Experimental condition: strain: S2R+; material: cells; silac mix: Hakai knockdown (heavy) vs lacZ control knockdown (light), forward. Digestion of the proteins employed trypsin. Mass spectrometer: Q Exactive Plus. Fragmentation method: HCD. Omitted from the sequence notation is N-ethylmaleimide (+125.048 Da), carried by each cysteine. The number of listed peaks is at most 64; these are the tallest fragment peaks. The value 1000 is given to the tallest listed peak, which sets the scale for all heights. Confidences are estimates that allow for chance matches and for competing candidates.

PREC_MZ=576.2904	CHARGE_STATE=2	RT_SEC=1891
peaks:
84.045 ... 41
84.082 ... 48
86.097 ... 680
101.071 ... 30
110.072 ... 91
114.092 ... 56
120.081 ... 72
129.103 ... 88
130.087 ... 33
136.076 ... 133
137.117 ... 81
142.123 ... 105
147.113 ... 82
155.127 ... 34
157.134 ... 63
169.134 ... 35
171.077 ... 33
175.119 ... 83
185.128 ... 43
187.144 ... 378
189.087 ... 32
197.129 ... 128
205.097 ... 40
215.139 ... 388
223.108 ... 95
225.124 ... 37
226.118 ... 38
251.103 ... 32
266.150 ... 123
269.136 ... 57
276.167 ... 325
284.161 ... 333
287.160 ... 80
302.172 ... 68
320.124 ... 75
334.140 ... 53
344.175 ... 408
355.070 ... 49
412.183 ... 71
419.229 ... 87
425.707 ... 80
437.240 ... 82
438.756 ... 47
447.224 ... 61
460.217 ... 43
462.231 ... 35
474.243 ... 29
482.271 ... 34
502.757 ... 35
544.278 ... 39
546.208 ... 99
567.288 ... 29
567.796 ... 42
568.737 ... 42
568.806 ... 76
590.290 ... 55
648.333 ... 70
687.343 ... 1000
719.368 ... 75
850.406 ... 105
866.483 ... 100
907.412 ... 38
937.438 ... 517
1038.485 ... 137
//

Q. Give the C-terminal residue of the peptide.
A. R = arginine.

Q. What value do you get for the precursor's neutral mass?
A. Neutral mass: 1150.566 Da; formula: (m/z − 1.00728) × 2.

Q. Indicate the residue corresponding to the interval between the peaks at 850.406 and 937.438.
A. The gap is 87.032, which matches serine (S), residue mass 87.032.

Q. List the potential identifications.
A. ITSYPQADTR
Confidence in the match: 99%

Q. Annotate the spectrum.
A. 687.343 y6, 86.097 immonium L/I, 937.438 y8, 344.175 y6²⁺, 215.139 b2, 187.144 a2, 284.161 b3-H2O, 276.167 y2, 1038.485 y9, 136.076 immonium Y, 197.129 b2-H2O, 850.406 y7, 223.108 int. SY-CO, 175.119 y1, 425.707 y7²⁺, 412.183 int. PQAD, 302.172 b3, 447.224 b4-H2O, 590.290 y5, 460.217 y8-H2O²⁺, 84.045 immonium Q-NH3, 544.278 b5-H2O, 226.118 int. PQ, 462.231 y4, 171.077 int. TS-H2O, 251.103 int. SY, 189.087 int. TS, 101.071 immonium Q, 567.288 precursor-H2O²⁺